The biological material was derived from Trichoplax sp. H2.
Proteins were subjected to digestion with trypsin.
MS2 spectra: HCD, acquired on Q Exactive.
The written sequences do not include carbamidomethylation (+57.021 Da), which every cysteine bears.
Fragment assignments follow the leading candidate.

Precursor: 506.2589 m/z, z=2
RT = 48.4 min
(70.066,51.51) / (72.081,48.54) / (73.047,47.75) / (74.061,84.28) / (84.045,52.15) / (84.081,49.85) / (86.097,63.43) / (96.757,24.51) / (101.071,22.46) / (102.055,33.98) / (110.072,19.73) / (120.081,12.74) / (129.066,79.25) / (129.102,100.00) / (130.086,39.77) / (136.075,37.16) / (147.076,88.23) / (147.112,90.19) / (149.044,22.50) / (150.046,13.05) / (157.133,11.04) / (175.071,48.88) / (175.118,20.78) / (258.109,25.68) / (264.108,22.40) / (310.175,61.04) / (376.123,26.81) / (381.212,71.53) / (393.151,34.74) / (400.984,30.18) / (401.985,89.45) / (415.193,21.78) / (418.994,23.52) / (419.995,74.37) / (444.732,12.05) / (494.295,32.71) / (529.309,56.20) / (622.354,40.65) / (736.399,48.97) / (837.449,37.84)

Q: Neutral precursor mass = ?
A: Subtract 1.00728 from the m/z and multiply the result by 2: 1010.503 Da.

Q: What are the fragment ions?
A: 129.102 y(1)-H2O; 147.112 y(1); 147.076 a(2); 74.061 imm T; 381.212 y(3); 86.097 imm L/I; 310.175 y(2); 84.045 imm Q-NH3; 84.081 imm K-NH3; 736.399 y(6); 175.071 b(2); 622.354 y(5); 130.086 y(1)-NH3; 837.449 y(7); 136.075 imm Y; 494.295 y(4); 258.109 b(3)-H2O; 101.071 imm Q

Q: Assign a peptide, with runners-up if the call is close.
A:
  SSTNQIAYK, confident

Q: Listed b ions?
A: b2.

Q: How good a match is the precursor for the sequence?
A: The theoretical m/z is 506.2589, which gives an error of 0.0 ppm.

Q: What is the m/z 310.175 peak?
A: The signal at m/z 310.175 corresponds to y(2), namely the last 2 residues (YK), charge 1+.

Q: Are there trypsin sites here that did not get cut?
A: The peptide contains none.